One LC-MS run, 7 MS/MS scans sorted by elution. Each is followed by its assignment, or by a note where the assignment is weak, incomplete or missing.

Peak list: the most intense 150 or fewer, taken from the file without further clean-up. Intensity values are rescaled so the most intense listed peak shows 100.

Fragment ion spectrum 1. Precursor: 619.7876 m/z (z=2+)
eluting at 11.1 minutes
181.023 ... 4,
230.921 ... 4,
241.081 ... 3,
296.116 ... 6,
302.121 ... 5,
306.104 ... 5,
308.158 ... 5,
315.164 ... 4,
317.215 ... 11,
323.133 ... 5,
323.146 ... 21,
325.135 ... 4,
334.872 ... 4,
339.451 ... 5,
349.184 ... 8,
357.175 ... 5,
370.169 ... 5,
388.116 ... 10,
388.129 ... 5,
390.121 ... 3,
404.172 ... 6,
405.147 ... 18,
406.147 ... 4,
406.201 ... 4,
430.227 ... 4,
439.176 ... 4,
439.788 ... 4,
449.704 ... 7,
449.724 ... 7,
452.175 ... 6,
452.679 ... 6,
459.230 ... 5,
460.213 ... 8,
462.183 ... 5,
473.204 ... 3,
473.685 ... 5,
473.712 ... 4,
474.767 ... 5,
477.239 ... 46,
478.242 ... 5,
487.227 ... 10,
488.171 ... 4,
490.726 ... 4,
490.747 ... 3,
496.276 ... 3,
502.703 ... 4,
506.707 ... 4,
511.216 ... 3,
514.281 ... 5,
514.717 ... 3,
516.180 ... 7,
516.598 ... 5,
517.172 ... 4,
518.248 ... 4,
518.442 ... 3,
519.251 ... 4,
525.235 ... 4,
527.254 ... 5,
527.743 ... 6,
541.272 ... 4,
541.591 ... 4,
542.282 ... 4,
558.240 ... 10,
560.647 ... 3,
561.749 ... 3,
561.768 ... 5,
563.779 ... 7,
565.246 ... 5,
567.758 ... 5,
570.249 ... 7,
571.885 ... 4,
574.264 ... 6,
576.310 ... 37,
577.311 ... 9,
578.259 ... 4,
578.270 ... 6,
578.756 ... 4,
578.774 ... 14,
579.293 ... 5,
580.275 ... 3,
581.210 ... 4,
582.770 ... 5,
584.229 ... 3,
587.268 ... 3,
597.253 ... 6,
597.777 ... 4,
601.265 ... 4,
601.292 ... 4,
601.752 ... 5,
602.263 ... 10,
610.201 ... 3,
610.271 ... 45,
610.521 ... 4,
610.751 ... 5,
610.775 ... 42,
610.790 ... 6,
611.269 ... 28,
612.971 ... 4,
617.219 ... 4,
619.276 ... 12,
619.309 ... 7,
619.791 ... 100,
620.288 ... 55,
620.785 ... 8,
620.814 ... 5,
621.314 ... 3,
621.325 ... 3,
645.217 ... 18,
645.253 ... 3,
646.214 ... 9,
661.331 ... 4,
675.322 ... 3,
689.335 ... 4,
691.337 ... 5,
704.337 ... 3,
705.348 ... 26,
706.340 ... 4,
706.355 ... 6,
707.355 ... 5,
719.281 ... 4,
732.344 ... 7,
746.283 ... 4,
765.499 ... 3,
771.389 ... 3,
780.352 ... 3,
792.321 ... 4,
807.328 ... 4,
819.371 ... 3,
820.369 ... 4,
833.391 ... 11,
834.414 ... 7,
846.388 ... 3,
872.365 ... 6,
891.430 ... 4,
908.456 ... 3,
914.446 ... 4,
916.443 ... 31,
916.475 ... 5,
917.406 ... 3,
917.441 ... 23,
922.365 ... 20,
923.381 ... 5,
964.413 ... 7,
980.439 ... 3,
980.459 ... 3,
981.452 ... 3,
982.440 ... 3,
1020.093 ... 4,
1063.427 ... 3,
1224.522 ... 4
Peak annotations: {"317.215": "y3", "675.322": "y7", "732.344": "y8", "819.371": "y9", "916.443": "y10", "527.254": "y11++", "323.146": "b3", "807.328": "b9", "404.172": "b9++", "922.365": "b10", "511.216": "b11++", "601.292": "y6-NH3", "449.724": "y10-H2O++", "518.248": "y11-H2O++", "452.679": "b10-H2O++", "610.790": "prec-H2O++", "619.791": "prec++", "620.288": "prec++ iso1", "620.785": "prec++ iso2", "917.441": "y10 iso1"}
ID: (+57.02)-GAHPSGGADDVAK, probability 30%

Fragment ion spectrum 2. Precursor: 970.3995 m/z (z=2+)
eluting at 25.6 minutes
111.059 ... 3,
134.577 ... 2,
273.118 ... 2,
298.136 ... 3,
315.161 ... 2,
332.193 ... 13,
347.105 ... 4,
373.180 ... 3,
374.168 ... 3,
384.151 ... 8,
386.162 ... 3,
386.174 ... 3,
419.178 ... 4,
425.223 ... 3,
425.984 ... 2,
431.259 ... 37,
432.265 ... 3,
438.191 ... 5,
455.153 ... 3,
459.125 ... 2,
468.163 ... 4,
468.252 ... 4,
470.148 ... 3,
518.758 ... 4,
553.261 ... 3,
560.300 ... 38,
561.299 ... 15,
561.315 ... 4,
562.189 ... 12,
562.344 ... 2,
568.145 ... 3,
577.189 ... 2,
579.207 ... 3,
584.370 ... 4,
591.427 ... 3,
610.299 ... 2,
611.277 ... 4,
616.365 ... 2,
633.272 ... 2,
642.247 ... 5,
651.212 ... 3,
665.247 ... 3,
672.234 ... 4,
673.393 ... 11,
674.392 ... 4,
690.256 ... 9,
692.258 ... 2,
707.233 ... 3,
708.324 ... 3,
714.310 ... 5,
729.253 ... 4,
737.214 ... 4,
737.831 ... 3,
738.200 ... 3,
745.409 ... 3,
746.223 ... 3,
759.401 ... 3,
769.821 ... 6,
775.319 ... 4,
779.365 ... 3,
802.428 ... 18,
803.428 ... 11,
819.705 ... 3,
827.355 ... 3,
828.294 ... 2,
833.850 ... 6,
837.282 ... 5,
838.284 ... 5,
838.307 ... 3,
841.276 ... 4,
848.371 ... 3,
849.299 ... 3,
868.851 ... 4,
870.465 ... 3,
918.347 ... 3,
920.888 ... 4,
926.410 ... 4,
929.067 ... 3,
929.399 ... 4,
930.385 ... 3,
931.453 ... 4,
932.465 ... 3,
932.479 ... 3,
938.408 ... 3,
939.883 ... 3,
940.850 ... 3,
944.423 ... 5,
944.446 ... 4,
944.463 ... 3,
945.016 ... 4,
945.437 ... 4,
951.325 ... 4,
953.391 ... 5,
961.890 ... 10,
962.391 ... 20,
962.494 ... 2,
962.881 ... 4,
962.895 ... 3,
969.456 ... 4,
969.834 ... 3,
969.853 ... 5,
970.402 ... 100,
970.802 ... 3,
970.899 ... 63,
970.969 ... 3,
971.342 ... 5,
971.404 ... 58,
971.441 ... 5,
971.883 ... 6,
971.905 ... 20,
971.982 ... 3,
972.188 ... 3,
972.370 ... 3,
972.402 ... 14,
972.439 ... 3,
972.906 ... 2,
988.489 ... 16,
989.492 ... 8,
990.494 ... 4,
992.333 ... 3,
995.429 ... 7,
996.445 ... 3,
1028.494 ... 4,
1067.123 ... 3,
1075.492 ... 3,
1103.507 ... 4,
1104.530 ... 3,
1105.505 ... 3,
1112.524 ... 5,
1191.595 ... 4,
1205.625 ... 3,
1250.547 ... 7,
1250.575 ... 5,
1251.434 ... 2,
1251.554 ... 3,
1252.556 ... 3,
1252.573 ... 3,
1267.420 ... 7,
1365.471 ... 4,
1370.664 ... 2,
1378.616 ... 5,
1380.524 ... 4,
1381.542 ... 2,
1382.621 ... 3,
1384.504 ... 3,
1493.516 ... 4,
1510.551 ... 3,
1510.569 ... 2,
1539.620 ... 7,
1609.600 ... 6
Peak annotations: no assignments
ID: unknown

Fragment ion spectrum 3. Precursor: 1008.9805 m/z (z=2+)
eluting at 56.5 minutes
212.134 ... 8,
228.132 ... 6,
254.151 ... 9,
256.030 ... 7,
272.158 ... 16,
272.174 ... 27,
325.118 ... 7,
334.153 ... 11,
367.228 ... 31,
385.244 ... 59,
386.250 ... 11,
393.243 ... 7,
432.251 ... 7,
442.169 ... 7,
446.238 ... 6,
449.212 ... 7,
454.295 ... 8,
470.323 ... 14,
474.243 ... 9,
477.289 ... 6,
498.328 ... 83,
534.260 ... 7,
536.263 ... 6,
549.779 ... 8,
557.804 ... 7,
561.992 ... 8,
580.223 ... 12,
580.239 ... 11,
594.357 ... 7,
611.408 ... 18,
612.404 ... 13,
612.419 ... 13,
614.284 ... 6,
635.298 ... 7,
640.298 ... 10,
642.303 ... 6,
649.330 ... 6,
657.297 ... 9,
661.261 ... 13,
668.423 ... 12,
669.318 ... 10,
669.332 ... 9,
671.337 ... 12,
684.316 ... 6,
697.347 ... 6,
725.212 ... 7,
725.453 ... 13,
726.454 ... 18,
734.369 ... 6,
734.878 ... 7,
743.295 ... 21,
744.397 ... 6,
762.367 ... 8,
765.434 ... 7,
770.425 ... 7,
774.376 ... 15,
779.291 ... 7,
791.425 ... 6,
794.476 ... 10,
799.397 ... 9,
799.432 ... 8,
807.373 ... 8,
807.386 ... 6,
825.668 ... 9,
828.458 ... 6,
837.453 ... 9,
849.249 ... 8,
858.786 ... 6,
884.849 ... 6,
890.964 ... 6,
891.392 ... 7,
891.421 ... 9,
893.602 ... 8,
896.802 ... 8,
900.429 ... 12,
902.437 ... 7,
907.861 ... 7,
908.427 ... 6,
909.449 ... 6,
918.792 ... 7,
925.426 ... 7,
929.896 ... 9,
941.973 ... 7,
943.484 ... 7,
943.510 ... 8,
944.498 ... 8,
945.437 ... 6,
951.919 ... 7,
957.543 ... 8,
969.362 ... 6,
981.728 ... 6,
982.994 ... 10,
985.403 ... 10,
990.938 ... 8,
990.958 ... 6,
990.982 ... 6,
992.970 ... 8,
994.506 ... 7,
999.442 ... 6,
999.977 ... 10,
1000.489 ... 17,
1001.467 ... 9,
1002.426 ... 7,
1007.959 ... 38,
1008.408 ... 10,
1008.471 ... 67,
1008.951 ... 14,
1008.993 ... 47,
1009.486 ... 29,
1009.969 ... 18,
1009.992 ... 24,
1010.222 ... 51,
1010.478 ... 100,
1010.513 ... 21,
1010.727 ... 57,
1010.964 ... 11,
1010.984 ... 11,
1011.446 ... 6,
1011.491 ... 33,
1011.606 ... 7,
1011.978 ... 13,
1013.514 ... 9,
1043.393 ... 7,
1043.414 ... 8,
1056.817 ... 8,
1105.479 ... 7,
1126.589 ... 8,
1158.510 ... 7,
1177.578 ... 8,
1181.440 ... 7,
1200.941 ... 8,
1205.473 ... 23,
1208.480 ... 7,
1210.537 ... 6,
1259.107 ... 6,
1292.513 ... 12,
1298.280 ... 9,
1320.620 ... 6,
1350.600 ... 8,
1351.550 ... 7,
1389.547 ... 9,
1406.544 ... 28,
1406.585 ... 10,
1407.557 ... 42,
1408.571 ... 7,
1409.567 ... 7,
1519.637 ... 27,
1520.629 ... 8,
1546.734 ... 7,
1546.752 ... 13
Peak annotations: {"580.239": "y5", "743.295": "y6", "985.403": "y9", "1205.473": "y11", "1292.513": "y12", "1406.544": "y14", "1519.637": "y15", "272.158": "b2", "385.244": "b3", "498.328": "b4", "611.408": "b5", "668.423": "b6", "725.453": "b7", "1389.547": "y14-NH3", "254.151": "b2-H2O", "367.228": "b3-H2O", "794.476": "b8-H2O", "957.543": "b9-H2O", "999.977": "prec-H2O++", "1000.489": "prec-NH3++", "228.132": "internal IGG", "386.250": "b3 iso1", "1407.557": "y14 iso1", "1408.571": "y14 iso2", "1409.567": "y14 iso3", "1520.629": "y15 iso1"}
ID: (+57.02)-ITLIIGGSYGAGNYGMC(+57.02)GR, probability 75%

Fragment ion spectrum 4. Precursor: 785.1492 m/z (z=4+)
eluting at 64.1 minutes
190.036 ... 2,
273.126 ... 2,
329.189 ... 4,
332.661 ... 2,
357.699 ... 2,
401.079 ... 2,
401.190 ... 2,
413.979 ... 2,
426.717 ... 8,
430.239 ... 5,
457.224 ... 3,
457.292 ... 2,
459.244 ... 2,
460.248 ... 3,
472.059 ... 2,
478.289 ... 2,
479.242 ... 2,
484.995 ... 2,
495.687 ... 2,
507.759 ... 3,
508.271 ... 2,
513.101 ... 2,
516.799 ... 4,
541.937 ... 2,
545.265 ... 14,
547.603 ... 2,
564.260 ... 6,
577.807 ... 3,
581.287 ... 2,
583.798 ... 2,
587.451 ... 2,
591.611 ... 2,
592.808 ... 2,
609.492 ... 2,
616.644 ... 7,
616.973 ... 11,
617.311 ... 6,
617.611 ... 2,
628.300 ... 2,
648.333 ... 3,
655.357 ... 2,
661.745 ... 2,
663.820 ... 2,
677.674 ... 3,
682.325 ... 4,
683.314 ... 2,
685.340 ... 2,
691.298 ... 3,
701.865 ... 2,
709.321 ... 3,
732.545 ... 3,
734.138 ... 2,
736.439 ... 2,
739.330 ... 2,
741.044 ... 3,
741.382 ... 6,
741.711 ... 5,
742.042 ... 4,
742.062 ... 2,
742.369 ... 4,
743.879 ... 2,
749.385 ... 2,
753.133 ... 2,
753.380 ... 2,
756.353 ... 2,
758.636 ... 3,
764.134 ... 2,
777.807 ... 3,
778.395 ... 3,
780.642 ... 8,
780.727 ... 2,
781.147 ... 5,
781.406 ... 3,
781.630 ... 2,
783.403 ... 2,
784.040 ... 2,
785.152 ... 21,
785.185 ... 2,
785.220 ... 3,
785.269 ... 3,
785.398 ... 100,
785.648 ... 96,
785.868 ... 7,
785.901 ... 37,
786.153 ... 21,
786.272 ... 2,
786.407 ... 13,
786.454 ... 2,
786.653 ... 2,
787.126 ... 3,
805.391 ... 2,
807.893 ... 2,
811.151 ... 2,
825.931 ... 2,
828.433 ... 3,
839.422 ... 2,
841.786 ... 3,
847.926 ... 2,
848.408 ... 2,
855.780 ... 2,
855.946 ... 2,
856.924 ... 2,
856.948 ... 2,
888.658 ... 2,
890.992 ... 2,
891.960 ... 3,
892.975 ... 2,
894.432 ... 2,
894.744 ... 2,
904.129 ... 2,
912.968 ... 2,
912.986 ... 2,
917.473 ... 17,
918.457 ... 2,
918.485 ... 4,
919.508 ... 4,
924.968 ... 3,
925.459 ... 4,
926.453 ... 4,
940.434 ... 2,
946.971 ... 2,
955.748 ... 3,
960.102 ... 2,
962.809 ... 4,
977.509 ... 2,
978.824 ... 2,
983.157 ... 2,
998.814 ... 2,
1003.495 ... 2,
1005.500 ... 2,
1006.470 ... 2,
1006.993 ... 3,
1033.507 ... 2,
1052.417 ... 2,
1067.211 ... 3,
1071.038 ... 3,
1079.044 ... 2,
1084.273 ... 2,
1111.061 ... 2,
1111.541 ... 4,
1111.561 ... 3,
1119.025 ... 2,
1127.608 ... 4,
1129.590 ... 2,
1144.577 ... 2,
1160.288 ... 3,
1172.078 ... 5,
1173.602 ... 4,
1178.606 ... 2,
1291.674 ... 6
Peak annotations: {"329.189": "y3", "430.239": "y4", "545.265": "y5", "682.325": "y6", "616.644": "y16+++", "1111.061": "y19++", "741.044": "y19+++", "1003.495": "y25+++", "691.298": "b5", "917.473": "b7", "459.244": "b7++", "507.759": "b8++", "1127.608": "b9", "891.960": "b14++", "1079.044": "b17++", "1172.078": "b19++", "332.661": "y6-H2O++", "778.395": "y7-NH3", "847.926": "b13-NH3++", "780.642": "prec-H2O++++", "785.152": "prec++++", "616.973": "y16+++ iso1", "617.311": "y16+++ iso2", "741.382": "y19+++ iso1", "741.711": "y19+++ iso2", "742.042": "y19+++ iso3", "918.485": "b7 iso1", "1111.561": "y19++ iso1"}
ID: EREEFLIPIYH(+57.02)QVAVQFADLHDTPGR, probability 35%; EREEFLIPIYHQVAVQFAD(+57.02)LHDTPGR, probability 30%; EREEFLIPIYHQVAVQFADLH(+57.02)DTPGR, probability 5%
Positional isomers that this scan does not fully resolve.

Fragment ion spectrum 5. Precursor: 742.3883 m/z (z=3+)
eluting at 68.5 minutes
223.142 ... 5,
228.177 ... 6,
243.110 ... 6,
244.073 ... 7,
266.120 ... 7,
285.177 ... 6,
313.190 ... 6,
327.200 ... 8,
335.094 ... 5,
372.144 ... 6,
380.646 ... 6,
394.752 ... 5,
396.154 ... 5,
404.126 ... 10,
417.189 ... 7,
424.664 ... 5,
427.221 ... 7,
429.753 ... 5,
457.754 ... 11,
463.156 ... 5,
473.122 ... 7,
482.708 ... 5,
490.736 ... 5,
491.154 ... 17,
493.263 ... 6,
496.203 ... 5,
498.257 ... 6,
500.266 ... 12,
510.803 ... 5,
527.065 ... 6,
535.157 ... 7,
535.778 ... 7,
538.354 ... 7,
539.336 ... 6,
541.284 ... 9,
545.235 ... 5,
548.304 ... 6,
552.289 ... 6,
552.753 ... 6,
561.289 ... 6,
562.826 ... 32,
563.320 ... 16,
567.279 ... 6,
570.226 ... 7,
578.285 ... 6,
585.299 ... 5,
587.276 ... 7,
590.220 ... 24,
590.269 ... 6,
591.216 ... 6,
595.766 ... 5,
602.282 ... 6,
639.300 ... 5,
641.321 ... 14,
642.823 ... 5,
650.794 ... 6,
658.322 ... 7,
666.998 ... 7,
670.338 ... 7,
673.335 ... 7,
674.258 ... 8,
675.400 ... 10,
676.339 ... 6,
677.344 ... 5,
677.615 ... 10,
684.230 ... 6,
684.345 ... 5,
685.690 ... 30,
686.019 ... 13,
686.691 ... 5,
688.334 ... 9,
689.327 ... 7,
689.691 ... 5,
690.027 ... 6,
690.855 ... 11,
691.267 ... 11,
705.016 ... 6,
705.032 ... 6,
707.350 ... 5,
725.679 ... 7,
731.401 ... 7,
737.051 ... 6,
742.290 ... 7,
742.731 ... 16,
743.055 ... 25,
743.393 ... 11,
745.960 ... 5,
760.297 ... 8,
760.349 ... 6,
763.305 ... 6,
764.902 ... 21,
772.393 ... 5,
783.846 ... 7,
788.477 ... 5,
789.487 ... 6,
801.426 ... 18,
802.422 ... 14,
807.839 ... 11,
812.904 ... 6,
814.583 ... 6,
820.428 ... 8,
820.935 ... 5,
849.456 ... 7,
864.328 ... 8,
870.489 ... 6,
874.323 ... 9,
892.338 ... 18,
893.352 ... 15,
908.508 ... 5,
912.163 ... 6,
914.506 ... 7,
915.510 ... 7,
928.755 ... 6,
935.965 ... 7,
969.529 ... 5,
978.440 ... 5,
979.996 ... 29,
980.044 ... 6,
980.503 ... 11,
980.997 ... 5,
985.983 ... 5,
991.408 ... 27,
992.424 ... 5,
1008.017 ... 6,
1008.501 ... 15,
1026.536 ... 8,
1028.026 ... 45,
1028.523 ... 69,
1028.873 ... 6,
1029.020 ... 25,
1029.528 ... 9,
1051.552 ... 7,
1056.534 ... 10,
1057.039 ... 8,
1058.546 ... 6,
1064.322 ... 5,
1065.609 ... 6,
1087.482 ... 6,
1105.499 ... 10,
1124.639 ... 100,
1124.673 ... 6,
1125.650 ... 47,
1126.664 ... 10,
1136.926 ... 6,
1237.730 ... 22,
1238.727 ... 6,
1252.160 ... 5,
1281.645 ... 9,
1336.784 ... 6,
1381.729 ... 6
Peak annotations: {"538.354": "y4", "675.400": "y5", "788.477": "y6", "394.752": "y6++", "1281.645": "y10", "641.321": "y10++", "690.855": "y11++", "935.965": "y15++", "1028.026": "y17++", "567.279": "b5-H2O", "327.200": "a3", "1028.523": "y17++ iso1", "1029.020": "y17++ iso2", "1029.528": "y17++ iso3"}
ID: (+57.02)-LPSETIFVGC(+57.02)EFLHHLLR, probability 40%

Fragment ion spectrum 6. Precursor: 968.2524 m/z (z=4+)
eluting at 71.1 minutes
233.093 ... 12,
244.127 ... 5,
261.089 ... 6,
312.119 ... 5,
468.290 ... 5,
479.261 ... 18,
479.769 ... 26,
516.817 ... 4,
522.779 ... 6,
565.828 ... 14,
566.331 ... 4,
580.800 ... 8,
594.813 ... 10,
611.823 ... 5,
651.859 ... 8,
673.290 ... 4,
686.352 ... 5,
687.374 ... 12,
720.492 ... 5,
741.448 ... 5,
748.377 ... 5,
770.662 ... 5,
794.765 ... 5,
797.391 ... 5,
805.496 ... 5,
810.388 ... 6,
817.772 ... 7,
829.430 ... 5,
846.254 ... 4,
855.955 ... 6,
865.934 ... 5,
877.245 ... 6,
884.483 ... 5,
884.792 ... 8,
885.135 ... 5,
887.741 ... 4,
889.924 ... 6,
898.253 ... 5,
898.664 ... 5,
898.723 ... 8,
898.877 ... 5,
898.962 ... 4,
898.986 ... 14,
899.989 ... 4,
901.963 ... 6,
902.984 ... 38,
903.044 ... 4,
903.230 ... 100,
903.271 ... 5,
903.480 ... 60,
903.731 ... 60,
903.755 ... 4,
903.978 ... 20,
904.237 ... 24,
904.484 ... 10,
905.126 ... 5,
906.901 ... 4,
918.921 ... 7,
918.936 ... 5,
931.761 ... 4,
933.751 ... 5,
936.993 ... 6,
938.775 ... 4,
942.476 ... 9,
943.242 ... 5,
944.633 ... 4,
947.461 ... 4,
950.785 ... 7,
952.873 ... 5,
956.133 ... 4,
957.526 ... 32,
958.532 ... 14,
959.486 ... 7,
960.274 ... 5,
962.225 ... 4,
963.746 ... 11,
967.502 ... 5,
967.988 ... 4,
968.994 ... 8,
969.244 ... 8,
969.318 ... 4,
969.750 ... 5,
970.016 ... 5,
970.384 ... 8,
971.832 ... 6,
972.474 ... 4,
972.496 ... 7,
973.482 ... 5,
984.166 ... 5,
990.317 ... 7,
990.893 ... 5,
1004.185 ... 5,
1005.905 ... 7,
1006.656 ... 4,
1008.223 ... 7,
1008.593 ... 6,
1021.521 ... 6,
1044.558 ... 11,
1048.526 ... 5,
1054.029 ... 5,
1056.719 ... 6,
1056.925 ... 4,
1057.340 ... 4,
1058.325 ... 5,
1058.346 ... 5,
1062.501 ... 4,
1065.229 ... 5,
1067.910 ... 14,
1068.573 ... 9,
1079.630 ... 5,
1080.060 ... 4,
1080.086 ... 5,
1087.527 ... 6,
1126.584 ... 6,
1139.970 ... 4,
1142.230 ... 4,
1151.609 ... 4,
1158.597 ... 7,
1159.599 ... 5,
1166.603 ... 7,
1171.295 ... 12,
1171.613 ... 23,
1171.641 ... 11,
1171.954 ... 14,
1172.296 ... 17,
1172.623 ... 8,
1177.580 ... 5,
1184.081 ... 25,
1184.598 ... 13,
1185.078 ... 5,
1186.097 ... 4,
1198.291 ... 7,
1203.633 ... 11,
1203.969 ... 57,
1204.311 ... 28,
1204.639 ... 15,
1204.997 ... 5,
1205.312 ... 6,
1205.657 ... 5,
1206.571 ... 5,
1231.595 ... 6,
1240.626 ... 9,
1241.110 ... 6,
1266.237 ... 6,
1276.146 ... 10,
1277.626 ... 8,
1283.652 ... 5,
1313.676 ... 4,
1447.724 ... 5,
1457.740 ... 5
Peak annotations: {"957.526": "y9", "479.261": "y9++", "1044.558": "y10", "522.779": "y10++", "1158.597": "y11", "1126.584": "y20++", "1184.081": "y21++", "1240.626": "y22++", "1276.146": "y23++", "1171.613": "y32+++", "1203.969": "y33+++", "903.230": "y33++++", "261.089": "b2", "971.832": "b26+++", "1004.185": "b27+++", "1231.595": "y22-H2O++", "594.813": "b11-H2O++", "651.859": "b12-NH3++", "687.374": "b13-NH3++", "233.093": "a2", "963.746": "prec-H2O++++", "903.480": "y33++++ iso1", "903.731": "y33++++ iso2", "903.978": "y33++++ iso3", "958.532": "y9 iso1", "1159.599": "y11 iso1", "1171.954": "y32+++ iso1", "1172.296": "y32+++ iso2", "1172.623": "y32+++ iso3", "1204.311": "y33+++ iso1", "1204.639": "y33+++ iso2"}
ID: EMPPTNPIRLGLALN(+0.98)FSVFHYEIANSPEEAISLAK, probability 55%; EMPPTNPIRLGLALNFSVFHYEIANSPEEAISLAK via the M+1 peak, probability 5%
The 1 Da shift has two readings: isotope or deamidation.

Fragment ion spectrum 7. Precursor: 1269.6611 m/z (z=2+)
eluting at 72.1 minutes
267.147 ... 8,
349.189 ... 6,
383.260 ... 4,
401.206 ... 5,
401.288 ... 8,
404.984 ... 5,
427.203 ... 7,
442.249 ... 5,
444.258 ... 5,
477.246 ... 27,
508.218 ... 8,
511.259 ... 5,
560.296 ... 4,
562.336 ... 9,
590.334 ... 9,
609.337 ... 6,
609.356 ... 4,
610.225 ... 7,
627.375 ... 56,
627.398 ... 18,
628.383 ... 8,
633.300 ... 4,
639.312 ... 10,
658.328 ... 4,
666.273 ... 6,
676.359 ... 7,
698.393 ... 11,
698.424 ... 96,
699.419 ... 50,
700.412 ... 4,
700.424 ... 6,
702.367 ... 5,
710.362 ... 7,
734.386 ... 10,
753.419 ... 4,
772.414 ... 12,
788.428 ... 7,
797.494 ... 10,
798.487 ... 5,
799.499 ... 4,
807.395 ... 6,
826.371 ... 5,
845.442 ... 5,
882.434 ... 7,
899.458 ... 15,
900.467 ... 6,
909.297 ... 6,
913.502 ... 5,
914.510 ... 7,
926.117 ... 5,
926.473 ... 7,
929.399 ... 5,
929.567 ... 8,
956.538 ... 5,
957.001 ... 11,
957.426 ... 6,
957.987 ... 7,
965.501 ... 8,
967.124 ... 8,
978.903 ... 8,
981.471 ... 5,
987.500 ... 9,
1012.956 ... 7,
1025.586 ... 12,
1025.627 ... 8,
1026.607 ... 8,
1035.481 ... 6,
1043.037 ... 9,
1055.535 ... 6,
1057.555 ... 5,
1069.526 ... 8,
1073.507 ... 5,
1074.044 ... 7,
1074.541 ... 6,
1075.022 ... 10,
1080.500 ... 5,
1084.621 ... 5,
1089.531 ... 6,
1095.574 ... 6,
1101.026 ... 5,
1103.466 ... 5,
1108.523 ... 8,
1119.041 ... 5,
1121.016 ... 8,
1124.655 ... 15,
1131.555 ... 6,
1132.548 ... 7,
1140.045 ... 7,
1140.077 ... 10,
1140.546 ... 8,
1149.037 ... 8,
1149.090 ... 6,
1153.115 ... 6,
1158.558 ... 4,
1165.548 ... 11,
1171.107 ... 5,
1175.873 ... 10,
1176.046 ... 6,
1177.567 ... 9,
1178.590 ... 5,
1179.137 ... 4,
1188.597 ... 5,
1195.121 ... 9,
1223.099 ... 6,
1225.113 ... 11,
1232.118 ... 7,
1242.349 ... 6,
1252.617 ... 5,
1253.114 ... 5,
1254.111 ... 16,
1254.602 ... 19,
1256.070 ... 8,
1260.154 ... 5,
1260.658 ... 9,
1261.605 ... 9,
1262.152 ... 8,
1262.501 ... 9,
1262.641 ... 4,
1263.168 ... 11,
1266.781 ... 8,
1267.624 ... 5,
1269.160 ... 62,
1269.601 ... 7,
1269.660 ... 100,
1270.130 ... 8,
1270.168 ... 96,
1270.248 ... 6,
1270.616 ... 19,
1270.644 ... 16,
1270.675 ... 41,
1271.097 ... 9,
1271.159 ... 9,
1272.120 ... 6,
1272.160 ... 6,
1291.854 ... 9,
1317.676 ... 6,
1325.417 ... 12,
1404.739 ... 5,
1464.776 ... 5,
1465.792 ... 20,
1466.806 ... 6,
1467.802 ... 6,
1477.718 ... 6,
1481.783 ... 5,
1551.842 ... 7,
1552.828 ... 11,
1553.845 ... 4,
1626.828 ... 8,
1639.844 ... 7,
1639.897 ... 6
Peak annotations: {"401.288": "y3", "627.375": "y5", "698.424": "y6", "797.494": "y7", "1025.586": "y9", "1124.655": "y10", "1465.792": "y13", "1552.828": "y14", "1639.844": "y15", "899.458": "b7", "1626.828": "b14", "676.359": "y12-NH3++", "957.001": "y17-H2O++", "477.246": "b4-H2O", "590.334": "b5-H2O", "882.434": "b7-NH3", "1055.535": "b9-H2O", "1267.624": "b11-H2O", "1269.660": "prec++", "511.259": "internal SFLY", "628.383": "y5 iso1", "900.467": "b7 iso1", "1270.168": "prec++ iso1", "1466.806": "y13 iso1", "1467.802": "y13 iso2"}
ID: LFSFLYQSSPDQ(+0.98)VIDVAPELLR, probability 80%; LFSFLYQSSPDQVIDVAPELLR via the M+1 peak, probability 5%
The 1 Da shift has two readings: isotope or deamidation.
From protein: Importin-4 (IPO4, Q8TEX9)

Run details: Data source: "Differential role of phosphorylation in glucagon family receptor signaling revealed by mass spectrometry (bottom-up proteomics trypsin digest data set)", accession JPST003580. The sample is from Homo sapiens. FreeStyle 293-F lysates; anti-FLAG (or streptavidin) enrichment on AssayMap Bravo; reduction, alkylation, trypsin/Lys-C digest; nanoElute C18 80 min gradient on timsTOF Pro, DDA-PASEF and DIA-PASEF; Mascot search and Skyline quantification. Sample details: strain: FreeStyle 293-F; material: cells; treatment: glucagon (1-29); dose: 1 µM; time: 10 min. The protein sample was treated with trypsin for digestion.